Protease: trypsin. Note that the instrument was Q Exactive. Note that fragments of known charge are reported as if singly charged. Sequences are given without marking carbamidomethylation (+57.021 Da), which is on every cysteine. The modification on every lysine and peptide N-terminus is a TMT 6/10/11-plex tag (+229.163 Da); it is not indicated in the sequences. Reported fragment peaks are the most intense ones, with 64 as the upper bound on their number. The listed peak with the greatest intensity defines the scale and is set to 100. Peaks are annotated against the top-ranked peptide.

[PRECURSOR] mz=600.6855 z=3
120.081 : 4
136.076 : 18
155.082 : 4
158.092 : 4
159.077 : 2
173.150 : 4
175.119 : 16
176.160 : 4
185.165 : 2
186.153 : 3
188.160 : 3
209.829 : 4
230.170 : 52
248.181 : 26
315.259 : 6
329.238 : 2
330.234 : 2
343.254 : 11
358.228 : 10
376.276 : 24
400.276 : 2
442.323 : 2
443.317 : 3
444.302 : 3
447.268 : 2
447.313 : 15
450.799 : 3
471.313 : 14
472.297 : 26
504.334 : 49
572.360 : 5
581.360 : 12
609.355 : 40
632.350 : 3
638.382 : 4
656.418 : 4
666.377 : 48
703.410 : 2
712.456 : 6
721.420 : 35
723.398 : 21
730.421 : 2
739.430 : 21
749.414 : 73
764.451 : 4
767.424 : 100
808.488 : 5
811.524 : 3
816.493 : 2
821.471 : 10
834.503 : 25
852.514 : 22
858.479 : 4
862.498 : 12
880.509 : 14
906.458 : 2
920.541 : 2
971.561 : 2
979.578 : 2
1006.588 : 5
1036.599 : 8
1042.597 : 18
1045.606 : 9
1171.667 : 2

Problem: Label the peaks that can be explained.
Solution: imm(Y) (136.08); int(PG) (155.08); int(GT) (159.08); cleaved tag (230.17); a1 (315.26); b1 (343.25); y1 (376.28); a2 (444.30); y2 (447.31); b2 (472.30); y3 (504.33); a3 (581.36); b3 (609.36); a4 (638.38); b4 (666.38); a5 (739.43); b5-H2O (749.41); y5 (764.45); b5 (767.42); y6 (821.47); a6 (852.51); b6-H2O (862.50); b6 (880.51); y7 (920.54); b7 (979.58); b8 (1036.60)

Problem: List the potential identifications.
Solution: LEHGTIVGYPGAK
Conf.: very high, 99%

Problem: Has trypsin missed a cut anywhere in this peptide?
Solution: Count: 0.